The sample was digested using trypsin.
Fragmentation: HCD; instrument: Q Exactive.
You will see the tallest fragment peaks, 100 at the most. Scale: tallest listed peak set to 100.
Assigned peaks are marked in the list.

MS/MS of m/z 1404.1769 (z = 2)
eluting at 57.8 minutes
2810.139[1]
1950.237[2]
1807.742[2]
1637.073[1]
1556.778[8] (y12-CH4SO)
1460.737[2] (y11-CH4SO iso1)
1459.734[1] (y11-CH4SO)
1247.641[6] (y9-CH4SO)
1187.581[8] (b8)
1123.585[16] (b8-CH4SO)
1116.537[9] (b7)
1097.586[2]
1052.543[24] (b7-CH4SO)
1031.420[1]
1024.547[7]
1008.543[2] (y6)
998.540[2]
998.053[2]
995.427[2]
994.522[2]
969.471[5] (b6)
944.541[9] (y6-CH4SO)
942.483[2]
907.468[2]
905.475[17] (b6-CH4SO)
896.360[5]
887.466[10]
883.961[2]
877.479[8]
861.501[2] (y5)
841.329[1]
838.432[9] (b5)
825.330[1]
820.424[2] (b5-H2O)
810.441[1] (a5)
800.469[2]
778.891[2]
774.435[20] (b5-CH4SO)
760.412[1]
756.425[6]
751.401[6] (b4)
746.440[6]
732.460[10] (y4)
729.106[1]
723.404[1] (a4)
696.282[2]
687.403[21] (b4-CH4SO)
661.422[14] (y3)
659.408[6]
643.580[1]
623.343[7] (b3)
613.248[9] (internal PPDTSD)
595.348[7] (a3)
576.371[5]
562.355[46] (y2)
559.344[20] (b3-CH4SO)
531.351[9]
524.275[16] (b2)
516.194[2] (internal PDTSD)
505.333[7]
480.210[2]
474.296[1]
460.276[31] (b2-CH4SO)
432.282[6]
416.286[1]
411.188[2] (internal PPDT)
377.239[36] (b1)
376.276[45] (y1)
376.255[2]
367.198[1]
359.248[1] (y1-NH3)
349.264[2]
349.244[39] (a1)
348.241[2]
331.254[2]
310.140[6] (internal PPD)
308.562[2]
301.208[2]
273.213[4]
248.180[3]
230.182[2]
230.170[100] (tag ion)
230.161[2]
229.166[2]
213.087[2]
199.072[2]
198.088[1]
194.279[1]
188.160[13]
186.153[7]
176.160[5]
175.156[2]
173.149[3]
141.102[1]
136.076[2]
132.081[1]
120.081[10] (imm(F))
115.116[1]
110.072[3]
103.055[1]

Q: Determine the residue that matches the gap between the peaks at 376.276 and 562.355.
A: Gap: 186.079 | Match: tryptophan (W) | Residue mass: 186.079

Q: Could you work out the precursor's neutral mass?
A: 2806.339 Da, which is the difference m/z − 1.00728 multiplied by 2.

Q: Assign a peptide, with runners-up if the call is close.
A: [+229.1629]-FM[+15.9949]VQSMFAPPDTSDM[+15.9949]EAVWK[+229.1629]
Match confidence: near certain

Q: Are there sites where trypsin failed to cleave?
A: Zero missed sites.

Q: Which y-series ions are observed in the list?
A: y1, y2, y3, y4, y5 and y6.

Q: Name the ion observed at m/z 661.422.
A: mz=661.422; ion=y3; description=the last 3 residues (VWK), charge 1+